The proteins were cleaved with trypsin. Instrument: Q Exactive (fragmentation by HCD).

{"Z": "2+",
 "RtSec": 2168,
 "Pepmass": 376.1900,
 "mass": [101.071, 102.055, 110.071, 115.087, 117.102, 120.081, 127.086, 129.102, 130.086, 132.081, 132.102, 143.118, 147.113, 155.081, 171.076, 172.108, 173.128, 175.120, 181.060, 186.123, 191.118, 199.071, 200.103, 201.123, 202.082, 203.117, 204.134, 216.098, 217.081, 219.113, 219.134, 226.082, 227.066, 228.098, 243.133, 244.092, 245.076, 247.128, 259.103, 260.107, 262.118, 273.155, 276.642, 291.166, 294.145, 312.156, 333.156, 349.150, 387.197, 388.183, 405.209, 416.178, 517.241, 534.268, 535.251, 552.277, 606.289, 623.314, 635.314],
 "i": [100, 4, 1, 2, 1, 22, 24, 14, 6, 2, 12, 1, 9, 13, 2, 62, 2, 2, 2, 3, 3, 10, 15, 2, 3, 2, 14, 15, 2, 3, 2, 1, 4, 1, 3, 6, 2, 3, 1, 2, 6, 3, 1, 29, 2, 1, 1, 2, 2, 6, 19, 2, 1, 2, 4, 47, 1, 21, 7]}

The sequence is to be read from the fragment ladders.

The precursor m/z of 376.1900 at charge 2+ translates to a neutral mass of 750.365 Da.

y series, reading in from the C-terminus, initial value water plus a proton (19.018):
y1 147.113: +128.095 = K
y2 204.134: +57.021 = G
y3 291.166: +87.032 = S
y4 405.209: +114.043 = N
y5 552.277: +147.068 = F
y6 623.314: +71.037 = A
From the last y ion to the whole peptide (MH+): 128.06 = A with the terminal +57.02

matched_peptide = (+57.02)-AAFNSGK; calculated_mass = 750.366 Da.

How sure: probable, 85%
Ion assignments: {"101.071": "a1", "172.108": "a2", "552.277": "y5", "291.166": "y3", "120.081": "Imm-F", "623.314": "y6", "405.209": "y4", "200.103": "b2", "129.102": "y1-H2O", "204.134": "y2", "147.113": "y1", "262.118": "int. FN", "388.183": "y4-NH3", "130.086": "y1-NH3", "535.251": "y5-NH3", "202.082": "int. NS", "191.118": "int. AF-CO", "273.155": "y3-H2O", "219.113": "int. AF", "186.123": "y2-H2O", "534.268": "y5-H2O", "387.197": "y4-H2O", "349.150": "int. FNS", "333.156": "int. AFN", "259.103": "int. NSG", "606.289": "y6-NH3", "276.642": "y5++"}